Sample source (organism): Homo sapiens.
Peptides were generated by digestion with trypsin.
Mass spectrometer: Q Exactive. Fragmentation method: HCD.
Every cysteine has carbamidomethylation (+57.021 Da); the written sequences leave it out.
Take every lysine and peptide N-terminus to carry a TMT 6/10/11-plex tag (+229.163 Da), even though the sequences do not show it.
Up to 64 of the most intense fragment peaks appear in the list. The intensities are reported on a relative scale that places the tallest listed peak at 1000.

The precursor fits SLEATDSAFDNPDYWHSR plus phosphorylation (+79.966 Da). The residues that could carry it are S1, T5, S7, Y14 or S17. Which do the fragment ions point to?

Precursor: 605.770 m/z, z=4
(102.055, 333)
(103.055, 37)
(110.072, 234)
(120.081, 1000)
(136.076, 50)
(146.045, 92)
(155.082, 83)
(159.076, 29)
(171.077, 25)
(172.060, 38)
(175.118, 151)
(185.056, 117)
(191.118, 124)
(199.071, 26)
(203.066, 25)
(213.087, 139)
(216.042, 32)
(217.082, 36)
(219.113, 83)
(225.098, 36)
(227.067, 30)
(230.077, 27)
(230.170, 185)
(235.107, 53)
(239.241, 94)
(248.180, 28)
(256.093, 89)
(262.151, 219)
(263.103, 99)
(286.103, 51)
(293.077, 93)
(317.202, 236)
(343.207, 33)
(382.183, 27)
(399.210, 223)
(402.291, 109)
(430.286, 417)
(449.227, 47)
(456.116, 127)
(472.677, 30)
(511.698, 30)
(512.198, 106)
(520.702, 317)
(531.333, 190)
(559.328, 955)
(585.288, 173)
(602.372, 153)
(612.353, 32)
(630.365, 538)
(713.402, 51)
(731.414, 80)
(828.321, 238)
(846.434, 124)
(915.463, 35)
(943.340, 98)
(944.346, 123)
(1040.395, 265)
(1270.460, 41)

Result: site Y14, SLEATDSAFDNPDY[Phospho]WHSR. The assignment to Y14 agrees with y2 at 262.151, y3 at 399.210 and y4 at 585.288, while the assignment to S17 does not. The ions y7++ at 520.702, y5 at 828.321 and y7 at 1040.395 fit Y14 and not S7. y7++ at 520.702, y5 at 828.321 and y7 at 1040.395 can be matched with the modification on Y14, but not with it on T5.

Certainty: almost certain
Ions assigned: 102.055 is immonium E, 110.072 is immonium H, 120.081 is immonium F, 136.076 is immonium Y, 159.076 is int(SA), 175.118 is y1, 185.056 is int(DS-H2O), 191.118 is int(AF-CO), 199.071 is int(TD-H2O), 203.066 is int(DS), 213.087 is int(PD), 216.042 is immonium Y(ph), 217.082 is int(TD), 219.113 is int(AF), 225.098 is int(HS), 230.077 is int(DN), 230.170 is cleaved tag, 235.107 is int(FD-CO), 262.151 is y2, 263.103 is int(FD), 317.202 is b1, 382.183 is y3-NH3, 399.210 is y3, 402.291 is a2, 430.286 is b2, 456.116 is int(PDY[Phospho]), 511.698 is y7-H2O++, 520.702 is y7++, 531.333 is a3, 559.328 is b3, 585.288 is y4, 602.372 is a4, 612.353 is b4-H2O, 630.365 is b4, 713.402 is b5-H2O, 731.414 is b5, 828.321 is y5, 846.434 is b6, 915.463 is b7-H2O, 943.340 is y6, 1040.395 is y7